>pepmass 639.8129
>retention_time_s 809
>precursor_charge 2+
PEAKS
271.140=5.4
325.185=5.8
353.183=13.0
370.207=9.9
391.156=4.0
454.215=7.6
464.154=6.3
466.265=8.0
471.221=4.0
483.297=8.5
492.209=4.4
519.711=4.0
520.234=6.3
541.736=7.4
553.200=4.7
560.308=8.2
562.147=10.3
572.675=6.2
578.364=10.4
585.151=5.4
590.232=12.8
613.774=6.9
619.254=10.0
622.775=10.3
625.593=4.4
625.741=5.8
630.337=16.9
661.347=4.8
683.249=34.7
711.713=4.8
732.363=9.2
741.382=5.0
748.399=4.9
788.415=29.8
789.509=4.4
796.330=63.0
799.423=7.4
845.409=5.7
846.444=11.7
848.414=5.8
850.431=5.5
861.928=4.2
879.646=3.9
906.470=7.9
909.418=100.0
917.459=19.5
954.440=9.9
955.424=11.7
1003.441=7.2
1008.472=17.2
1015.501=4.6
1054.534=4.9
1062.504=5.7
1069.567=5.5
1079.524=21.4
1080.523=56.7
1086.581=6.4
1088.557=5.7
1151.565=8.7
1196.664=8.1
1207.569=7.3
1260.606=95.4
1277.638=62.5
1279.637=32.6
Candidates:
1) QAAVIIDNM[Oxidation]C[Carbamidomethyl]K: 0.99
Modifications: oxidation on M9 and carbamidomethylation on C10; Elemental formula: C52H91N15O18S2; Calculated monoisotopic mass: 1277.6108 Da; Intensity explained: 34%; Bonds covered: 5 of 10; Observed mass: 1277.611 Da; Residues the ladder does not order: Q1-A2, D7-K11
Ion assignments: y5 at 683.25; y6 at 796.33; y7 at 909.42; y8 at 1008.47; y9 at 1079.52; b3 at 271.14; b4 at 370.21; b5 at 483.30; y5-CH4SO at 619.25; y9-NH3 at 1062.50; b4-NH3 at 353.18; b5-NH3 at 466.27; b6-H2O at 578.36

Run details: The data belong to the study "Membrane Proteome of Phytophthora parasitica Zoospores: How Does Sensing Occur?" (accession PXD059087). Origin (species): Phytophthora nicotianae. Sample conditions: material: zoospore cell body membrane fraction; time: zoospore stage; medium: V8 liquid medium, then 2% water agar for 7 days, zoospores released in water; extract: membrane-enriched (Mem-PER), SDS-PAGE gel band in-gel tryptic digest. The protease here was trypsin. Instrument of acquisition: timsTOF Pro.